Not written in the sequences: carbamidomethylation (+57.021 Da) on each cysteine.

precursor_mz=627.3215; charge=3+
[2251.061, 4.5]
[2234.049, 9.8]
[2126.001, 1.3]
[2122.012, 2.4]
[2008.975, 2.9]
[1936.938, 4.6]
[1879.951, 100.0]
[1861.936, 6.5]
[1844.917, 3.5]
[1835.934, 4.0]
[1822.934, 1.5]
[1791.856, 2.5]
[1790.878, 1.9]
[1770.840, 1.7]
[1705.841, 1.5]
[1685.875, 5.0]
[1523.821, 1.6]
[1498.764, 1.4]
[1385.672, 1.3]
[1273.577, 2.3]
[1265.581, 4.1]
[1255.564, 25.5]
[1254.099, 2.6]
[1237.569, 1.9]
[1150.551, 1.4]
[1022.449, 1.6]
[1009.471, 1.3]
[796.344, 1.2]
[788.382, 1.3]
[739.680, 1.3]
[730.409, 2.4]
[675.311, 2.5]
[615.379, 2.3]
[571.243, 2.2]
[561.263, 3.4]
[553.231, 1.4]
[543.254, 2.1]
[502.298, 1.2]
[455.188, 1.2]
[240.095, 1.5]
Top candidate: GHYTIGKEIIDLVLDR with a calcium ion in place of two protons (+37.947 Da); the site is not settled (0.40)
Neutral mass: 1878.943 Da
Peak identities:
[2251.061, 4.5] <unknown>
[2234.049, 9.8] <unknown>
[2126.001, 1.3] <unknown>
[2122.012, 2.4] <unknown>
[2008.975, 2.9] <unknown>
[1936.938, 4.6] <unknown>
[1879.951, 100.0] <prec>
[1861.936, 6.5] <unknown>
[1844.917, 3.5] <unknown>
[1835.934, 4.0] <unknown>
[1822.934, 1.5] <y15>
[1791.856, 2.5] <unknown>
[1790.878, 1.9] <unknown>
[1770.840, 1.7] <unknown>
[1705.841, 1.5] <b15>
[1685.875, 5.0] <y14>
[1523.821, 1.6] <unknown>
[1498.764, 1.4] <unknown>
[1385.672, 1.3] <unknown>
[1273.577, 2.3] <unknown>
[1265.581, 4.1] <b11>
[1255.564, 25.5] <unknown>
[1254.099, 2.6] <unknown>
[1237.569, 1.9] <unknown>
[1150.551, 1.4] <b10>
[1022.449, 1.6] <unknown>
[1009.471, 1.3] <unknown>
[796.344, 1.2] <unknown>
[788.382, 1.3] <unknown>
[739.680, 1.3] <unknown>
[730.409, 2.4] <y6>
[675.311, 2.5] <unknown>
[615.379, 2.3] <y5>
[571.243, 2.2] <unknown>
[561.263, 3.4] <unknown>
[553.231, 1.4] <unknown>
[543.254, 2.1] <unknown>
[502.298, 1.2] <y4>
[455.188, 1.2] <unknown>
[240.095, 1.5] <unknown>

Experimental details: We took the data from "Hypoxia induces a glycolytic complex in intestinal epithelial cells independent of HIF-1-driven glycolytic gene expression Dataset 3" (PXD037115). Organism(s): Homo sapiens. The sample: strain: Caco-2; material: cells. The digestion used trypsin. Recorded on Q Exactive. The peak lists were processed by MaxQuant, which moves fragments of known charge to their 1+ m/z.